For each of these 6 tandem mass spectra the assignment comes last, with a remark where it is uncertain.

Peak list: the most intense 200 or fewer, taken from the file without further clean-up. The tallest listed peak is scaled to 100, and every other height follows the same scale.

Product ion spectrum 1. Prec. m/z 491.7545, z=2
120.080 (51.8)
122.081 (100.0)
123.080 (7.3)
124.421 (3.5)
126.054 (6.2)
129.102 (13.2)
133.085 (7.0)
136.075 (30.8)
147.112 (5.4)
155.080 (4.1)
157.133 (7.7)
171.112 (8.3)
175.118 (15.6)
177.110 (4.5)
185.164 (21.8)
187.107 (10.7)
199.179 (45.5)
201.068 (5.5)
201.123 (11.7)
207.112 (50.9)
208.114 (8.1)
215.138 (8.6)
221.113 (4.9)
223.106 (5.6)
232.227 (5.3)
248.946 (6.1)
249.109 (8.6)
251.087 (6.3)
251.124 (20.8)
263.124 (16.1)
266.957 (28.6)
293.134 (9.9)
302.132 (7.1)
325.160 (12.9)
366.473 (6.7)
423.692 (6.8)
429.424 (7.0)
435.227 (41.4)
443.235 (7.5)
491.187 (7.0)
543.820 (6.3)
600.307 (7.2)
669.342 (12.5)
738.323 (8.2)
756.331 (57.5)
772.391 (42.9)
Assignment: no peptide assigned

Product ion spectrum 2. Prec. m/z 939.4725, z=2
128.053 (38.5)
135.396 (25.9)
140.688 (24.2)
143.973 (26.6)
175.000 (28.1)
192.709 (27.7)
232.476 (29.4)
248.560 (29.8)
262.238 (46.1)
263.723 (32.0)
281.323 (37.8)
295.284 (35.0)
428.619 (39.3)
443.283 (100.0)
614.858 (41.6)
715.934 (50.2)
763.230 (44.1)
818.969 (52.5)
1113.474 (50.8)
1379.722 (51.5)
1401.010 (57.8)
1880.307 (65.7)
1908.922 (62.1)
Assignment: no reliable match

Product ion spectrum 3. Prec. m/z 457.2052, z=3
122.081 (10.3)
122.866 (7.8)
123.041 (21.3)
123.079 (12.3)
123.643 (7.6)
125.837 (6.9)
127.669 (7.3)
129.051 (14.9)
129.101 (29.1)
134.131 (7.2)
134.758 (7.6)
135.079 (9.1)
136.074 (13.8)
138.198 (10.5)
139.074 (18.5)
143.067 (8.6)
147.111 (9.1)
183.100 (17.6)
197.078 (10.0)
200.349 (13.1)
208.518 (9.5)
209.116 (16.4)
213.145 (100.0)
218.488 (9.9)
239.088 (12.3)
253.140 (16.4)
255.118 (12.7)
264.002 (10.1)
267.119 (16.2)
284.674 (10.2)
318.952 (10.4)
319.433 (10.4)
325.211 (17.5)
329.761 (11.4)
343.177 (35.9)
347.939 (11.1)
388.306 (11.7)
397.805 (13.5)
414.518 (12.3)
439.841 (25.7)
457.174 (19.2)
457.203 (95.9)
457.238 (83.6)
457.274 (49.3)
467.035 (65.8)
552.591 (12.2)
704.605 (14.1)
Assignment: unassigned

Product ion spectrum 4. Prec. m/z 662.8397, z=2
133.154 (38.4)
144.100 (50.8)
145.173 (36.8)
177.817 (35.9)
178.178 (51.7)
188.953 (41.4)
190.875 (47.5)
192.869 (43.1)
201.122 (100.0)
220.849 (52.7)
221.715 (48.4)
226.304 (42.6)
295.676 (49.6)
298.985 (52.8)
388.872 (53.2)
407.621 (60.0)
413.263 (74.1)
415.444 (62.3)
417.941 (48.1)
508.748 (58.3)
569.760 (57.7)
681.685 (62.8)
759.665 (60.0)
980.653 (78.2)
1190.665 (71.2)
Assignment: no confident match

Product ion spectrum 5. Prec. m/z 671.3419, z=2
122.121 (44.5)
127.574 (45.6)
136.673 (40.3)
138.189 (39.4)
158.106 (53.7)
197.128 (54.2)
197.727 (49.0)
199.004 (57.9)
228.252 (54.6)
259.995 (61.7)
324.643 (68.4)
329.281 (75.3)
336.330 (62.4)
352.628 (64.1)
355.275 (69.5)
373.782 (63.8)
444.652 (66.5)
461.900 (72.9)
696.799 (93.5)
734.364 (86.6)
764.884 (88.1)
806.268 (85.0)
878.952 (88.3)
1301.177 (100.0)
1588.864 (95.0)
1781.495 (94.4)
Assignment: unidentified

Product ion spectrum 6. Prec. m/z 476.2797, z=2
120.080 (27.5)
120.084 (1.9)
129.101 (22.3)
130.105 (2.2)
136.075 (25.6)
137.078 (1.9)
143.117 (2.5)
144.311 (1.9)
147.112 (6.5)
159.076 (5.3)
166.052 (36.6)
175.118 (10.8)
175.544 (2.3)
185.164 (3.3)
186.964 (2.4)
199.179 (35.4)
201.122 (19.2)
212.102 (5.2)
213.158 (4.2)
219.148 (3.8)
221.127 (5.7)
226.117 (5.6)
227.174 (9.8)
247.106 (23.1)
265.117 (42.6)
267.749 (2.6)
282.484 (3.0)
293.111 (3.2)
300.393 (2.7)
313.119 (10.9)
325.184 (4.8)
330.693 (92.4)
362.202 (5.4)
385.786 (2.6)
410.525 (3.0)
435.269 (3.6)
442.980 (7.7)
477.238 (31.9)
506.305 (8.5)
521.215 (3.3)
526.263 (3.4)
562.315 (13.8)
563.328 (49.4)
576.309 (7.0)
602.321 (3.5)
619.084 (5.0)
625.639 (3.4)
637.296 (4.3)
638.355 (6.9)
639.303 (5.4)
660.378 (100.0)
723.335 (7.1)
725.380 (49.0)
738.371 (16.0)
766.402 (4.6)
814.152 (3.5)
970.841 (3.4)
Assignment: unknown

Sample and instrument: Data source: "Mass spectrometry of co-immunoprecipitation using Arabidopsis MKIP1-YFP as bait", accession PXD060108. Organism: Arabidopsis thaliana. Co-immunoprecipitation with anti-YFP beads coupled to shotgun proteomics was used to identify proteins bound to the plastid protein MKIP1 in Arabidopsis lines expressing MKIP1-YFP, with untransformed wild-type (Col-0) plants as controls. Three independent experiments with multiple replicate plants were analysed separately. Peptides were generated by digestion with trypsin. For these measurements the instrument was Q Exactive. Multiply charged fragments may be listed at their singly charged m/z, since the data were charge-deconvoluted.